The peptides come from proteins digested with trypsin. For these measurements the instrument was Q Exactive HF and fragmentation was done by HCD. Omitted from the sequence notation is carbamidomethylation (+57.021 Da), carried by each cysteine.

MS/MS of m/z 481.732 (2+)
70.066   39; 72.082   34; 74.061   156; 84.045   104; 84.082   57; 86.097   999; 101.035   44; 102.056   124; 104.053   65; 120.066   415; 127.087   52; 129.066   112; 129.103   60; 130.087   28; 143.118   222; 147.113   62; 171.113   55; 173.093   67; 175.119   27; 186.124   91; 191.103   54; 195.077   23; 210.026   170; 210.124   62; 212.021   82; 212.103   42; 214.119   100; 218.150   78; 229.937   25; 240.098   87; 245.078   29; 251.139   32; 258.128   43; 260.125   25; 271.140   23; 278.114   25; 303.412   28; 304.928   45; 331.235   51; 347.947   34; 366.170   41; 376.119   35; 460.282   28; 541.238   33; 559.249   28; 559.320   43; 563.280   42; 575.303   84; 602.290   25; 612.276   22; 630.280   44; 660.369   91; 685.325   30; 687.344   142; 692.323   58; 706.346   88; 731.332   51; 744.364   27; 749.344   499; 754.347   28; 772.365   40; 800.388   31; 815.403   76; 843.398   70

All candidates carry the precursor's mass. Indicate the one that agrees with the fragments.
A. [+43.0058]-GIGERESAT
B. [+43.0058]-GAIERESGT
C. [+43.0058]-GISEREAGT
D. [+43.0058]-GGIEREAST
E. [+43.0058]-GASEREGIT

A, that is, [+43.0058]-GIGERESAT. Ion types: b and y; matched: 11 for A, 3 for B, 5 for C, 7 for D and 4 for E.

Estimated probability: 0.85
Peak assignments:
immonium L/I: 86.097
y7: 749.344
y1: 120.066
internal-IG-CO: 143.118
immonium T: 74.061
y1-H2O: 102.056
immonium E-H2O: 84.045
b2: 214.119
a2: 186.124
a8: 815.403
b8: 843.398
y2-H2O: 173.093
y6: 692.323
internal-IG: 171.113
y2: 191.103
y7-H2O: 731.332
b1: 101.035
y5: 563.280
y7-H2O 2+: 366.170
b7: 772.365
b6: 685.325
b7-H2O: 754.347
a7: 744.364
y3-H2O: 260.125
b3: 271.140